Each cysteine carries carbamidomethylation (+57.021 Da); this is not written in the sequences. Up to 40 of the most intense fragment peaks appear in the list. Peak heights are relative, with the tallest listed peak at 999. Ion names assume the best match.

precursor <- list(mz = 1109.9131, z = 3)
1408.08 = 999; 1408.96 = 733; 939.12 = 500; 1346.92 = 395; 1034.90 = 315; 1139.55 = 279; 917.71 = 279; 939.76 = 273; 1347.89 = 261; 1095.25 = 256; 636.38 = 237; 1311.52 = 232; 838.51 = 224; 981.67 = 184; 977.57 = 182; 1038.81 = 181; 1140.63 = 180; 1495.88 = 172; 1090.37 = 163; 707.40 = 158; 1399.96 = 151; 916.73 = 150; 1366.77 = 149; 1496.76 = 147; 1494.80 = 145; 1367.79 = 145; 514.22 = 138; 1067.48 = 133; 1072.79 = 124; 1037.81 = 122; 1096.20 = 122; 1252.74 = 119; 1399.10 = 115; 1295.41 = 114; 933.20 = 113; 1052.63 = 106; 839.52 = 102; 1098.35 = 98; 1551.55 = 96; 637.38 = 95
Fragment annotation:
- y(5), 636.38
- y(6), 707.40
- y(7), 838.51
- y(9), 1052.63
- y(10), 1139.55
- y(11), 1252.74
- y(12), 1366.77
- y(13), 1494.80
- y(16) 2+, 916.73
- y(18) 2+, 1037.81
- y(22) 2+, 1295.41
- y(24) 2+, 1408.08
- y(24) 3+, 939.12
- y(25) 3+, 977.57
- y(27) 2+, 1551.55
- y(27) 3+, 1034.90
- b(5), 514.22
- b(16) 2+, 917.71
- b(17) 2+, 981.67
- b(18) 2+, 1038.81
- b(19) 2+, 1095.25
- b(23) 2+, 1311.52
- b(24) 2+, 1346.92
- y(5) isotope, 637.38
- y(7) isotope, 839.52
- y(10) isotope, 1140.63
Best match: LLGDDPKEEEKLESHLQNLSTLMAPTYKK
Probability: 0.99
Other candidates: none found
Mods: none
Monoisotopic mass: 3326.7068 Da
Share of listed intensity explained: 68%
Protein match: Methylcytosine dioxygenase TET2 (TET2, Q6N021)
Residues: 1311-1339
Protein's organism: Homo sapiens
Order not shown by the fragments: G3-D4, P6-K7, E8-K11, L12-E13, S14-L16, T21-L22, P25-K29

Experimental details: The peptides come from proteins digested with trypsin. MS2 spectra: CID, acquired on LTQ Orbitrap Elite. Fragment tolerance: 0.5 m/z.